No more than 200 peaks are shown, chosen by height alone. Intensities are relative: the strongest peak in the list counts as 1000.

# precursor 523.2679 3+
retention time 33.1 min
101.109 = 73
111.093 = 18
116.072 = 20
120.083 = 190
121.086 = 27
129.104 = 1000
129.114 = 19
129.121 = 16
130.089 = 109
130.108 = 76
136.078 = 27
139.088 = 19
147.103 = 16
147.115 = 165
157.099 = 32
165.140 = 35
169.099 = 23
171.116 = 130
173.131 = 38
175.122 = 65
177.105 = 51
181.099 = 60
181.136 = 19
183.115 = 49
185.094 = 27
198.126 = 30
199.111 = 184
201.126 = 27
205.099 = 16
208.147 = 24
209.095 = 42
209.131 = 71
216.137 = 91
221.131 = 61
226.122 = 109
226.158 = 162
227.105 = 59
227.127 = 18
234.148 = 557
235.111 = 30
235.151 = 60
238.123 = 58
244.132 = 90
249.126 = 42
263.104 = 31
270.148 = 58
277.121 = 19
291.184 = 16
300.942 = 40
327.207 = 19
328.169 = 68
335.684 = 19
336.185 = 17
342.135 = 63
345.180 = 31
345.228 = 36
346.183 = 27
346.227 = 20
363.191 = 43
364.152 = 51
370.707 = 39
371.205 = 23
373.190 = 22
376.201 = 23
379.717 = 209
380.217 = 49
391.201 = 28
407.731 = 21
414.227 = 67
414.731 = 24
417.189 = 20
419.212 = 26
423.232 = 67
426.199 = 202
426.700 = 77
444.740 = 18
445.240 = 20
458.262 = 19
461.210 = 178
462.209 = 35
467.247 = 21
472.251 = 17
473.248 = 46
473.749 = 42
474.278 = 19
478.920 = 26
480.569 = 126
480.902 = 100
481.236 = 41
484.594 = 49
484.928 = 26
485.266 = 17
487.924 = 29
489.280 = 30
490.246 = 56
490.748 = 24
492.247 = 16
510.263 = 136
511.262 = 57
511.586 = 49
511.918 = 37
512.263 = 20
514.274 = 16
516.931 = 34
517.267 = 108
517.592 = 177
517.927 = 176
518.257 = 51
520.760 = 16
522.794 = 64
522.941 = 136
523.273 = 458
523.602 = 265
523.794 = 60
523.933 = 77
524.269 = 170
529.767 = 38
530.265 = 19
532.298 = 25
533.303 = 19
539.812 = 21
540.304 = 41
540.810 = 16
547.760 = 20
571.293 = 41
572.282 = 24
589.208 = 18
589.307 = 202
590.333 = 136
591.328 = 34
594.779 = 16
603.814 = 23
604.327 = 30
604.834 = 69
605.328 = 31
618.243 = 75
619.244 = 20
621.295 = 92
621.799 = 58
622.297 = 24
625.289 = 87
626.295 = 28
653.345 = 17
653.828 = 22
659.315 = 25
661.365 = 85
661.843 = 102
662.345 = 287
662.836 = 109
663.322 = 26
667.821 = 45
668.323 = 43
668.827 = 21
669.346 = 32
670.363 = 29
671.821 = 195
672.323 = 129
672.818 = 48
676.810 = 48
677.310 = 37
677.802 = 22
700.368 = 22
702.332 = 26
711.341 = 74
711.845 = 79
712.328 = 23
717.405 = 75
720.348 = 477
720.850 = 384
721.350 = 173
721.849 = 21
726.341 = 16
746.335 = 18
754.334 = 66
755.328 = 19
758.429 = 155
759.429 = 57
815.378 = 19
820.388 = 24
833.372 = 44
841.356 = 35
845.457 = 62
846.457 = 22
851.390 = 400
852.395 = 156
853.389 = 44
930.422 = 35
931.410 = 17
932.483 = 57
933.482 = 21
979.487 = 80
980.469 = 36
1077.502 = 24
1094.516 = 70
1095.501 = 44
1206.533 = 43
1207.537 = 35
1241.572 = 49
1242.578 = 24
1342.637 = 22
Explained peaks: y1 +K 147.12, y2 +S 234.15, y3 +E 363.19, y4 +F 510.26, y5 +D 625.29, y6 +E 754.33, y7 +P 851.39, y7 2+ 426.20, y8 +K 979.49, y8 2+ 490.25, y9 +D 1094.52, y9 2+ 547.76, y10 2+ +F 621.30, y11 +T 1342.64, y11 2+ 671.82, y12 2+ +P 720.35, y12 3+ 480.57, b2 +KP 226.16, b3 +T 327.21, b4 +F 474.28, b5 +D 589.31, b6 +K 717.41, b7 2+ +P 407.73, b8 2+ +E 472.25, b9 2+ +D 529.77, b11 2+ +FE 667.82, b12 2+ +S 711.34, y1-H2O 129.10, y1-NH3 130.09, y2-H2O 216.14, y3-H2O 345.18, y7-H2O 833.37, y7-H2O 2+ 417.19, b2-H2O 208.15, b2-NH3 209.13, b5-H2O 571.29, b5-NH3 572.28, b9-H2O 2+ 520.76, b11-NH3 2+ 659.32, b12-H2O 2+ 702.33, a1 101.11, precursor-H2O 3+ 517.27, precursor-NH3 3+ 517.59, internal PT-CO 171.12, internal PT-H2O 181.10, internal PT 199.11, internal PE-H2O 209.10, internal TF-CO 221.13, internal PE 227.11, internal FD-CO 235.11, internal DK 244.13, internal TF 249.13, internal FD 263.10, internal FE 277.12, internal PTF-H2O 328.17, internal PED 342.14, internal PTF 346.18, internal TFD 364.15, internal FDK 391.20, internal PTFD 461.21, immonium F 120.08, immonium F M+1 121.09, y2 M+1 235.15, y7 2+ M+1 426.70, internal PTFD M+1 462.21, y12 3+ M+1 480.90, y12 3+ M+2 481.24, y8 2+ M+1 490.75, y4 M+1 511.26, y4 M+2 512.26, precursor-NH3 3+ M+1 517.93, precursor-NH3 3+ M+2 518.26, b9 2+ M+1 530.27, y10 2+ M+1 621.80, y10 2+ M+2 622.30, y5 M+1 626.30, b11 2+ M+1 668.32, b11 2+ M+2 668.83, y11 2+ M+1 672.32, y11 2+ M+2 672.82, b12 2+ M+1 711.85, y12 2+ M+1 720.85, y12 2+ M+2 721.35, y12 2+ M+3 721.85, y7 M+1 852.40
Likeliest peptide: KPTFDKPEDFESK
Assignment confidence: confident, 99%
Mods: none | Elemental formula: C71H106N16O24 | Cleavages seen: 12 of 12 | Neutral mass: 1566.782 Da | Order not shown by the fragments: none

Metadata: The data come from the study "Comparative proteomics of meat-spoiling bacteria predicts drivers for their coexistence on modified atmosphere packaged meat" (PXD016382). Conditions of this sample: material: bacterial cells; medium: meat simulation medium; time: exponential growth phase. Enzyme used for proteolysis: trypsin. Instrument: Q Exactive HF-X (fragmentation by HCD).